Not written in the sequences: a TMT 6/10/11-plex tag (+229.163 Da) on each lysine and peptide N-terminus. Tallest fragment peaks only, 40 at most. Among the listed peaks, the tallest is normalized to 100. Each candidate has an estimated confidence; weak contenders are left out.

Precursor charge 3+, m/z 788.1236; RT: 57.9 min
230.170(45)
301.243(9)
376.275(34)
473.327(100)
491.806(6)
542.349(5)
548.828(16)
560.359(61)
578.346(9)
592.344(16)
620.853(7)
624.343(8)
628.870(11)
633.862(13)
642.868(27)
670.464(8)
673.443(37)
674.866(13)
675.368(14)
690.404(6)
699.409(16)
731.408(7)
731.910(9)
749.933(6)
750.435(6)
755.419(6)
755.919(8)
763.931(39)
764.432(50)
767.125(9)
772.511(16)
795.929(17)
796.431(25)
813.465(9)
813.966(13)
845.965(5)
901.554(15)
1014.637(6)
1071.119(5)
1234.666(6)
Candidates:
- M(+15.99)KPTNNSTLEVISPK | 99%
PTMs: oxidation on M1
Elemental formula: C95[13C]12H183N22[15N]3O31S
Error: -2.4 ppm
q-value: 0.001
Measured neutral mass: 2361.349 Da
Peak identities:
mz,ion
473.327,y2
560.359,y3
230.170,cleaved tag
673.443,y4
376.275,y1
796.431,b10++ iso1
795.929,b10++
772.511,y5
901.554,y6
675.368,b8++ iso1
674.866,b8++
731.910,b9++ iso1
624.343,b7++
670.464,b2-CH4SO
731.408,b9++
1014.637,y7
542.349,y3-H2O

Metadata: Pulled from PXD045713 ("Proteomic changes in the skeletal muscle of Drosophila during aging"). Sample origin: Drosophila melanogaster. Sample conditions: run type: fraction series; strain: w1118; material: thorax (skeletal muscle), male; mixed conditions: age 1 week and 8 weeks; fraction: 5. The digestion used trypsin. Acquired on Orbitrap Fusion with HCD.